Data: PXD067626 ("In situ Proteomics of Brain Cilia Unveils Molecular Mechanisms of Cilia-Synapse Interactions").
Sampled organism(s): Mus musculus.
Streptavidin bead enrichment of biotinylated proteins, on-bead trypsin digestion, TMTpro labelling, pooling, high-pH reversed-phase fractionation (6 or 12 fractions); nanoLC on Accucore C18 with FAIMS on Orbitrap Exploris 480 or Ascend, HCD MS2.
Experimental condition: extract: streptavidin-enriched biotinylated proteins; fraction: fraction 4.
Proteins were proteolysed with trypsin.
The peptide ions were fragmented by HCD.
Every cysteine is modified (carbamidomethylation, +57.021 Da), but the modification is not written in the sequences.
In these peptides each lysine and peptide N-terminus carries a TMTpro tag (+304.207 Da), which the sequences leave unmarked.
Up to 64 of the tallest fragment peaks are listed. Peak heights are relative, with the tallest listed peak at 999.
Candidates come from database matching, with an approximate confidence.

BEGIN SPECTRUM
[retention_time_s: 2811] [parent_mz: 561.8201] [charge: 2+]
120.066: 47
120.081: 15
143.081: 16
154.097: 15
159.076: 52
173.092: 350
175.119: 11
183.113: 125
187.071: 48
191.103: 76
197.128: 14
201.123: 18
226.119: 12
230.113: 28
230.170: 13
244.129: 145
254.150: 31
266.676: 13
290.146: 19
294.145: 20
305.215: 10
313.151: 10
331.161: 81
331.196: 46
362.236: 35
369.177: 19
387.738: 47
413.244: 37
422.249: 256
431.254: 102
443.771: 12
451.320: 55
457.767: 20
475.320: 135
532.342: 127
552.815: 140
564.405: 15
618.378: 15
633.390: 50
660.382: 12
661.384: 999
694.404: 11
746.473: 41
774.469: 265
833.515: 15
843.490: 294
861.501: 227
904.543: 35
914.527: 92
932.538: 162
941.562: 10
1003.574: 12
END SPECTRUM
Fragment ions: y1 120.07 | internal AA 143.08 | internal SA 159.08 | y2-18 173.09 | internal IS-18 183.11 | internal GE 187.07 | y2 191.10 | internal IS 201.12 | internal SAA 230.11 | y3-18 244.13 | intact tag 305.22 | y4-18 331.16 | b1 362.24 | b2 475.32 | b3 532.34 | p-18^2 552.82 | a4 633.39 | b4 661.38 | a5 746.47 | b5 774.47 | b6-18 843.49 | b6 861.50 | a7 904.54 | b7-18 914.53 | b7 932.54 | b8 1003.57
Peptide: GLGEISAAT
Estimated probability: 99%
Mods: only the fixed ones; Elemental formula: C42[13C]7H84N10[15N]2O17; Theoretical neutral mass: 1121.6253 Da; Share of listed intensity explained: 81%; Bond coverage: 8 of 8; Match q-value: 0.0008